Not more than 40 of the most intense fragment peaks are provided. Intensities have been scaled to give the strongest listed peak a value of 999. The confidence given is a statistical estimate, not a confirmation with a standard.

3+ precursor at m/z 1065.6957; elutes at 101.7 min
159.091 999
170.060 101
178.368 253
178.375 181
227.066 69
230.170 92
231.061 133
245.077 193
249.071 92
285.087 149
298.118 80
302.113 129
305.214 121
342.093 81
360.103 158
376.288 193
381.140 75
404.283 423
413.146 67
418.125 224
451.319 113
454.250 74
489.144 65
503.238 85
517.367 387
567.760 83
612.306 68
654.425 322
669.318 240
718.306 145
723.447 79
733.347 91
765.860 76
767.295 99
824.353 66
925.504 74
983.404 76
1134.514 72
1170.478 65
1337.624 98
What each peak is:
m/z 159.091: imm(W)
m/z 227.066: DE-H2O internal
m/z 231.061: y2-H2O
m/z 245.077: DE internal
m/z 249.071: y2
m/z 302.113: WD internal
m/z 305.214: whole tag
m/z 342.093: EDD-H2O internal
m/z 360.103: EDD internal
m/z 376.288: a1
m/z 404.283: b1
m/z 489.144: DEED internal
m/z 503.238: b6-H3PO4²⁺
m/z 517.367: b2
m/z 567.760: b7-H3PO4²⁺
m/z 654.425: b3
m/z 718.306: b10-H3PO4²⁺
m/z 723.447: b4-H3PO4
m/z 767.295: b10²⁺
m/z 1134.514: b7-H3PO4
Match: [+304.2071]-VIHS[+79.9663]S[+79.9663]DEGEDQT[+79.9663]GEDEEDDEWDD - 85% or another sequence or form - 15%
Modifications: a TMTpro tag on the N-terminus, phosphorylation on S4, phosphorylation on S5 and phosphorylation on T12
Chemical formula: C113[13C]7H175N28[15N]2O66P3
Precursor mass error: +0.1 ppm
Bonds covered: 5 of 22
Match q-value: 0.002
Source protein: Actin nucleation-promoting factor WAS (Was, P70315)
Residues: 498-520

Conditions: Organism: Mus musculus. Sample details: material: pancreas tissue; extract: phosphopeptide enrichment (Fe-NTA). The digestion used trypsin. Acquisition details: instrument Orbitrap Fusion Lumos, fragmentation HCD.